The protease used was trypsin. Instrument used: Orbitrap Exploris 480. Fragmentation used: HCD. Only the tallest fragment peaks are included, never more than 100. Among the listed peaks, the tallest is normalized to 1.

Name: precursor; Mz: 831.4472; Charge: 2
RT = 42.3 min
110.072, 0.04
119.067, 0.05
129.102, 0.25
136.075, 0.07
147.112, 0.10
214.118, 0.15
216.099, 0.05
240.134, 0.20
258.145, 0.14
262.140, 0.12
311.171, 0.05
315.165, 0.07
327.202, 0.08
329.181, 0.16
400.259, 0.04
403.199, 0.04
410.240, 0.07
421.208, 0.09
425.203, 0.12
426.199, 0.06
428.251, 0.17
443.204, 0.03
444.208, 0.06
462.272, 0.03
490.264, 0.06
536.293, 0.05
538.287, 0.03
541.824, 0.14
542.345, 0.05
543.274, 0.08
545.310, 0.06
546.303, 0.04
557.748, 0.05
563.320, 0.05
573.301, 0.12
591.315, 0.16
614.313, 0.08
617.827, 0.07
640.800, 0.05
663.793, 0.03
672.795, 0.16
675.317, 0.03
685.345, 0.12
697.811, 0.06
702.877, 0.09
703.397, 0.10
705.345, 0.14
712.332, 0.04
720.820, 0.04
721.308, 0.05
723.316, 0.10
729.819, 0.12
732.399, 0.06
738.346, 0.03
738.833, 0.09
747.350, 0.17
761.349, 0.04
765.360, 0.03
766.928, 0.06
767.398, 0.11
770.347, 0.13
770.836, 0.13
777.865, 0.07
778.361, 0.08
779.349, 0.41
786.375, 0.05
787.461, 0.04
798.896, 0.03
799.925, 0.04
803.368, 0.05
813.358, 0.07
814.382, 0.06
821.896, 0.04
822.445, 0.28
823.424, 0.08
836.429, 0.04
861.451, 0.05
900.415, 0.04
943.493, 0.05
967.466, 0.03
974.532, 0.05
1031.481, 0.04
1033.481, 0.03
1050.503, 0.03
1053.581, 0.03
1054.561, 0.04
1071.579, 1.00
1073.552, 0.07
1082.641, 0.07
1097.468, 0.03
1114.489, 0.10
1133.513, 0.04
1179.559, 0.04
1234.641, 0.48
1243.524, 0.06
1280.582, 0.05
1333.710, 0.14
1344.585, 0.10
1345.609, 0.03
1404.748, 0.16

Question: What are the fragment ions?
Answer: 147.11 y1 +K; 546.30 y4 +REN; 732.40 y6 +SV; 861.45 y7 +E; 974.53 y8 +I; 1071.58 y9 +P; 536.29 y9^2; 1234.64 y10 +Y; 617.83 y10^2; 1333.71 y11 +V; 1404.75 y12 +A; 702.88 y12^2; 766.93 y13^2 +K; 258.15 b2 +EK; 329.18 b3 +A; 428.25 b4 +V; 591.32 b5 +Y; 129.10 y1-18; 1053.58 y9-18; 1054.56 y9-17; 240.13 b2-18; 311.17 b3-18; 410.24 b4-18; 573.30 b5-18; 400.26 a4; 563.32 a5; 822.45 prec-18^2; 462.27 int KAVY; 136.08 imm Y

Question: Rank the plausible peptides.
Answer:
* EKAVYPIESVRENK (0.99)

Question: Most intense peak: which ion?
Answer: m/z 1071.579 = y9; the last 9 residues (PIESVRENK), charge 1+.